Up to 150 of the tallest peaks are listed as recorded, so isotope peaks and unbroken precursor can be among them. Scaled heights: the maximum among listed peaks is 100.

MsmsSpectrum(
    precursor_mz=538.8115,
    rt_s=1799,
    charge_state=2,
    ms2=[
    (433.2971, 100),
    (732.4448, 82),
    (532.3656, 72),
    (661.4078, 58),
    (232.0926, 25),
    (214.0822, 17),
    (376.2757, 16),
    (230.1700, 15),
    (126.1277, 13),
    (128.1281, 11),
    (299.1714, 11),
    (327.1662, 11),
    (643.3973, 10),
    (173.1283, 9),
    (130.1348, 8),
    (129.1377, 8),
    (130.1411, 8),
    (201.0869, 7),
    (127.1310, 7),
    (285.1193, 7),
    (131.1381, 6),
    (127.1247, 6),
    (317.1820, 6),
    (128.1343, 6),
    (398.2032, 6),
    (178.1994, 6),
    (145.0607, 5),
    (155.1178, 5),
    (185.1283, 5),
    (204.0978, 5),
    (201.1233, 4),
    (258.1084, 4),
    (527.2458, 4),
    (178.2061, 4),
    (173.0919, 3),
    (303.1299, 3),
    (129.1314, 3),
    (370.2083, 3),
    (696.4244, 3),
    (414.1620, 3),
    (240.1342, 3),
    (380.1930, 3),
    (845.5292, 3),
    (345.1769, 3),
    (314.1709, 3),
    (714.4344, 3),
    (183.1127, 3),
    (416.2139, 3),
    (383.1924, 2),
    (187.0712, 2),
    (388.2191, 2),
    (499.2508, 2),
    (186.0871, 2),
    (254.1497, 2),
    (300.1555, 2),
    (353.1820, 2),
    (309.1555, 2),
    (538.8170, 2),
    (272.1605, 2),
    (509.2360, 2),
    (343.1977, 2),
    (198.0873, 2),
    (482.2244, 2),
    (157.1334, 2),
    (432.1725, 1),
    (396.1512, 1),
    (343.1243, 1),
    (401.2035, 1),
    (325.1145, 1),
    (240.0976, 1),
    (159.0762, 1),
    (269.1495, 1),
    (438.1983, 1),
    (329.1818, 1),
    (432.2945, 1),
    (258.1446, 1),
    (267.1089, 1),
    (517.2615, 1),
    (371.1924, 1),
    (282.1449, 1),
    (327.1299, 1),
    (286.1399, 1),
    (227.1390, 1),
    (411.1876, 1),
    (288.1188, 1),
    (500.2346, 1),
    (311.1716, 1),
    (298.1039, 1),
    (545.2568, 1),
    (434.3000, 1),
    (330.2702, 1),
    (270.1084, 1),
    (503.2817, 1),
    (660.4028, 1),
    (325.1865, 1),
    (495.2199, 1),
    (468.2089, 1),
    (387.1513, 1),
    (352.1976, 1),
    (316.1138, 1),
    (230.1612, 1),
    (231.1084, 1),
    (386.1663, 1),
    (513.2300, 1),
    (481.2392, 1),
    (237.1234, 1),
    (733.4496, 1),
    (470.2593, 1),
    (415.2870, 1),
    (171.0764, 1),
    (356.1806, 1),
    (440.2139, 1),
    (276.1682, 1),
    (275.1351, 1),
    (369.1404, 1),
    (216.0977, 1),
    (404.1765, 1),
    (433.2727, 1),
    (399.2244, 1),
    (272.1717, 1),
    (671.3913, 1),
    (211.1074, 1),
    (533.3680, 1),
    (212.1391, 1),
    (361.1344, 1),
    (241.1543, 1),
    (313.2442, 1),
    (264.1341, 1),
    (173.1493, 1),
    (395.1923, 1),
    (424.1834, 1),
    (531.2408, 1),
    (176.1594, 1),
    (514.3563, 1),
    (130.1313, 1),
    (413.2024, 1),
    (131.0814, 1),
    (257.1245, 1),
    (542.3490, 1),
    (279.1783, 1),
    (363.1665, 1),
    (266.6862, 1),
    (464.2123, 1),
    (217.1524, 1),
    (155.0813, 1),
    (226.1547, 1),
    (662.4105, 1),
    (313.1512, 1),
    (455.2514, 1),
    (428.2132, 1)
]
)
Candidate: SGSIAEVGK(tmt)
Est. probability: 99%
Modified residues: a TMT 6/10/11-plex tag on K9
Theoretical neutral mass: 1075.6076 Da
Error: +0.8 ppm
Bond coverage: 7 of 8
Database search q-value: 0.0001
From protein: Glycogen debranching enzyme (Agl, F8VPN4)
Taxon: Mus musculus
Neutral mass: 1075.608 Da
Order not fixed by the main ion series: S1-G2
Ion assignments: 376.2757 y1 +K(tmt), 433.2971 y2 +G, 532.3656 y3 +V, 661.4078 y4 +E, 732.4448 y5 +A, 845.5292 y6 +I, 145.0607 b2 +SG, 232.0926 b3 +S, 345.1769 b4 +I, 416.2139 b5 +A, 545.2568 b6 +E, 415.2870 y2-H2O, 514.3563 y3-H2O, 643.3973 y4-H2O, 714.4344 y5-H2O, 214.0822 b3-H2O, 327.1662 b4-H2O, 398.2032 b5-H2O, 527.2458 b6-H2O, 204.0978 a3, 317.1820 a4, 388.2191 a5, 517.2615 a6, 157.1334 int IA-CO, 173.0919 int AE-CO, 173.1283 int SI-CO, 183.1127 int SI-H2O, 185.1283 int IA, 201.0869 int AE, 201.1233 int SI, 240.1342 int GSI-H2O, 254.1497 int SIA-H2O, 258.1446 int GSI, 272.1605 int SIA, 282.1449 int AEV-H2O, 286.1399 int EVG, 300.1555 int AEV, 314.1709 int IAE, 329.1818 int GSIA, 401.2035 int SIAE, 230.1700 tag ion, 126.1277 reporter ion, 127.1247 reporter ion, 127.1310 reporter ion, 128.1281 reporter ion, 128.1343 reporter ion, 129.1314 reporter ion, 129.1377 reporter ion, 130.1313 reporter ion, 130.1348 reporter ion, 130.1411 reporter ion, 131.1381 reporter ion, 434.3000 y2 M+1, 533.3680 y3 M+1, 662.4105 y4 M+1, 733.4496 y5 M+1

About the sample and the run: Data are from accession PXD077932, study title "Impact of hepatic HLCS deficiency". The sample was taken from Mus musculus. Experimental condition: run type: fraction series; material: liver; genotype: Hlcs floxed; time: 24 h fasted; tmt mix: eGFP-injected control and iCre-injected Hlcs liver knockout; fraction: 9. Digested with trypsin. The instrument in this experiment was Orbitrap Fusion Lumos; ions were fragmented by HCD.